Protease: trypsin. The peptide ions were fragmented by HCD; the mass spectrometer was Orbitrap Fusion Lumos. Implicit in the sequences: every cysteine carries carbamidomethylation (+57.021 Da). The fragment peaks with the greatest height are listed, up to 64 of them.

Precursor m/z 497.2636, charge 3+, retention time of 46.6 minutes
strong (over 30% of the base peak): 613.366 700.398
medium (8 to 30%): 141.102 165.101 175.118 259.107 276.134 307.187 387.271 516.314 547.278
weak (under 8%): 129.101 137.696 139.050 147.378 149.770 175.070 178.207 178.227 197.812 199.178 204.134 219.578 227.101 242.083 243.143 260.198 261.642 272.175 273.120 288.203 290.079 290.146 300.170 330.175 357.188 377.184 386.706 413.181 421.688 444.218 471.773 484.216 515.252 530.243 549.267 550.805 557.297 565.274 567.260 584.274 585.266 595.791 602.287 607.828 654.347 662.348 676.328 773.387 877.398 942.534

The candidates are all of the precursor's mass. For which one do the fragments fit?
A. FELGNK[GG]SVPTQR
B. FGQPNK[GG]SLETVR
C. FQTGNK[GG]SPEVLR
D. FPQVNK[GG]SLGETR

Option: C; peptide: FQTGNK[GG]SPEVLR.

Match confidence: very strong
Interpreted peaks:
175.12  y1+
227.10  internal PE
259.11  b2-NH3+
273.12  internal TGN
276.13  b2+
288.20  y2+
307.19  y5++
330.18  internal K[GG]S
357.19  internal NK[GG]
377.18  b3+
387.27  y3+
444.22  internal NK[GG]S
471.77  y7++
516.31  y4+
607.83  y10++
613.37  y5+
700.40  y6+
942.53  y7+